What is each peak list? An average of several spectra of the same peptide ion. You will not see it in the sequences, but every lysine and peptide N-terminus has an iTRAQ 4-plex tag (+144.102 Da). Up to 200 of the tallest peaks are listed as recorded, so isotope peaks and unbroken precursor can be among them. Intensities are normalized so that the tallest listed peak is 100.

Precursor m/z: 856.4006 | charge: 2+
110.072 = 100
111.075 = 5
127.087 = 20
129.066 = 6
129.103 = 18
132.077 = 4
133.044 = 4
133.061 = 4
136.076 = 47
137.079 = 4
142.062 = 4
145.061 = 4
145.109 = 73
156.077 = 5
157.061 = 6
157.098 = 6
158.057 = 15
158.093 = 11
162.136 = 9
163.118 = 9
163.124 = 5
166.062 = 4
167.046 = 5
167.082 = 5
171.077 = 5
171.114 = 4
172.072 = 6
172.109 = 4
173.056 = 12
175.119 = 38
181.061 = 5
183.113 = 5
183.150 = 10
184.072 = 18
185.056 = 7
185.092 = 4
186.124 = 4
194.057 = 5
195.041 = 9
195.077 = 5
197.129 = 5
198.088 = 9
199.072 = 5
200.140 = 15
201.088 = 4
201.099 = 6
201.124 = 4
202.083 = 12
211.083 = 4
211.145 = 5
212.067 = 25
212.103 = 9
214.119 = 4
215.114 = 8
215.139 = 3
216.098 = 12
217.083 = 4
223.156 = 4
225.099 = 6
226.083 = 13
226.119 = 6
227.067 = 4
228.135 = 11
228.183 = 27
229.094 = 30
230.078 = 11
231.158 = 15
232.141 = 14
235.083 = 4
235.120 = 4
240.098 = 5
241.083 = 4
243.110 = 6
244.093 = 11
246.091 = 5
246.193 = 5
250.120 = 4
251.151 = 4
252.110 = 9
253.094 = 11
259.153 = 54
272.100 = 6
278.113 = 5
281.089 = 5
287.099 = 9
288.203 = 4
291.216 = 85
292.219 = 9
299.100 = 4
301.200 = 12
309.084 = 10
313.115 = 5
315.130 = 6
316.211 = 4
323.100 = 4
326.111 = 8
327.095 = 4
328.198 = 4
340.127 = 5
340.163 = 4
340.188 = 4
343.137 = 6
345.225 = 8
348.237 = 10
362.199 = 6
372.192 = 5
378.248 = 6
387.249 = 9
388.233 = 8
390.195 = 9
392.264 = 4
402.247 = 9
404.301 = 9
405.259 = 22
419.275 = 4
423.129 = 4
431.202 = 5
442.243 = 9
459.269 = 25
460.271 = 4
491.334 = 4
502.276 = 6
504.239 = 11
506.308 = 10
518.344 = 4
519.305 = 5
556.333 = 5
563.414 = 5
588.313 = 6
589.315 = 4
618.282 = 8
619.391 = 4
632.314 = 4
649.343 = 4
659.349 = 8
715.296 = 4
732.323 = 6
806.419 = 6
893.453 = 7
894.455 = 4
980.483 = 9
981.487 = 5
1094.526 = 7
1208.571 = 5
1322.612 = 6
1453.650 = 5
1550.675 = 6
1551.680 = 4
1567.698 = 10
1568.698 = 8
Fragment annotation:
  175.119 y1
  232.141 y2
  345.225 y3
  459.269 y4
  588.313 y5
  659.349 y6
  806.419 y7
  893.453 y8
  980.483 y9
  1094.526 y10
  1208.571 y11
  1322.612 y12
  1453.650 y13
  259.153 b1
  390.195 b2
  504.239 b3
  618.282 b4
  732.323 b5
  158.093 y1-NH3
  215.114 y2-NH3
  328.198 y3-NH3
  442.243 y4-NH3
  715.296 b5-NH3
  231.158 a1
  362.199 a2
  315.130 int(AEN)
  343.137 int(NNN)
  145.109 cleaved tag
  460.271 y4 isotope
  589.315 y5 isotope
  894.455 y8 isotope
  981.487 y9 isotope
Peptide call: NMNNNSSFAENIGR (confidence 0.99)
Share of listed intensity explained: 27%; Order taken from the database: none

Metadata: The origin of the sample is Plasmodium falciparum. Fragmented using HCD.